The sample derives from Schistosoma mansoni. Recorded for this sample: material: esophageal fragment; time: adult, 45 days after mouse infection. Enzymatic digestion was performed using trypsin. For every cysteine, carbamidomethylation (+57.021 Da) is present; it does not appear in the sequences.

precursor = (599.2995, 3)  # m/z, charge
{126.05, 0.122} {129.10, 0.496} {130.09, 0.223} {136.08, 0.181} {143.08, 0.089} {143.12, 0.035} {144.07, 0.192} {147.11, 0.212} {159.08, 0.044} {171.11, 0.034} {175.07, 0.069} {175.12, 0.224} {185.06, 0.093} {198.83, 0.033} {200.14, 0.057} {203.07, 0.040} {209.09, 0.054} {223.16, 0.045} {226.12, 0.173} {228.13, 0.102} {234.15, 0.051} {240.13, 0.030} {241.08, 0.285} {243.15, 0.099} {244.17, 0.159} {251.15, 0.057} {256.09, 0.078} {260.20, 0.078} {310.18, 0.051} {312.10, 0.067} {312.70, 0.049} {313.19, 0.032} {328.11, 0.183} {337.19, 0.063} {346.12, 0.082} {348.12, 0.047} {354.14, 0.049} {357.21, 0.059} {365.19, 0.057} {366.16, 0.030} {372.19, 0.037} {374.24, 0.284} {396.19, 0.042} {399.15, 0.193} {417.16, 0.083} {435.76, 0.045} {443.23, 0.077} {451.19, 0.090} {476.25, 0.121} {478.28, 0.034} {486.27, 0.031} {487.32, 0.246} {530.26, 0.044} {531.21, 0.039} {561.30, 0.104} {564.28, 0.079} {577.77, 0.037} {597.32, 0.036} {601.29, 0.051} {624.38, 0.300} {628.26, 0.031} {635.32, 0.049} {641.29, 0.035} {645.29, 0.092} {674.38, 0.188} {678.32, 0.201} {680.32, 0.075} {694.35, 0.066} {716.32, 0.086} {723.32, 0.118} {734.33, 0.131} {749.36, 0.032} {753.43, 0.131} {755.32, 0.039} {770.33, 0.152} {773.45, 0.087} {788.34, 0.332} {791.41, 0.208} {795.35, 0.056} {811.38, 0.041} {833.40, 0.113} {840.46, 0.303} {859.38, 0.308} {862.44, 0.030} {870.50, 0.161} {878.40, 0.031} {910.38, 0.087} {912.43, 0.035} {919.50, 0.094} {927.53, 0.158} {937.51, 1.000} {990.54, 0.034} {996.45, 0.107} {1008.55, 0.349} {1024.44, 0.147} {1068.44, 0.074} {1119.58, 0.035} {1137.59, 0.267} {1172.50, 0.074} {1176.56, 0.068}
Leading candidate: [Acetyl]-TDSANKEAPSEHINIK
Match confidence: secure, 99%
Close rivals: none
Modified residues: acetylation on the N-terminus | Formula: C75H122N22O29 | Calculated mass: 1794.8748 Da | Explained intensity: 64% | Cleavages seen: 14 of 15 | Protein: Small ubiquitin-related modifier (Q2VU48) | Taxon: Schistosoma mansoni | Measured neutral mass: 1794.877 Da | Order not fixed by the main ion series: D2-S3
Fragment matches: 129.10 = y1-H2O, 130.09 = y1-NH3, 144.07 = b1, 147.11 = y1, 159.08 = internal-SA, 175.07 = internal-DS-CO, 185.06 = internal-DS-H2O, 200.14 = internal-IN-CO, 203.07 = internal-DS, 223.16 = internal-HI-CO, 228.13 = internal-IN, 241.08 = b2-H2O, 243.15 = internal-NK, 244.17 = y4 2+, 251.15 = internal-HI, 260.20 = y2, 312.70 = y5 2+, 328.11 = b3-H2O, 346.12 = b3, 354.14 = internal-SEH, 357.21 = y3-NH3, 365.19 = internal-HIN, 372.19 = internal-NKE, 374.24 = y3, 399.15 = b4-H2O, 417.16 = b4, 443.23 = internal-ANKE, 451.19 = internal-PSEH, 478.28 = internal-HINI, 487.32 = y4, 531.21 = b5, 564.28 = internal-PSEHI, 624.38 = y5, 641.29 = b6-H2O, 678.32 = internal-PSEHIN, 753.43 = y6, 770.33 = b7-H2O, 788.34 = b7, 840.46 = y7, 859.38 = b8, 919.50 = y8-H2O, 937.51 = y8, 990.54 = y9-H2O, 1008.55 = y9, 1119.58 = y10-H2O, 1137.59 = y10, 1172.50 = b11
Likely interfering peptide: AAEGPVLNNVSK, charge 2, m/z 599.83; its peaks: 143.08 = b2, 234.15 = y2, 561.30 = y5, 674.38 = y6, 773.45 = y7, 870.50 = y8, 927.53 = y9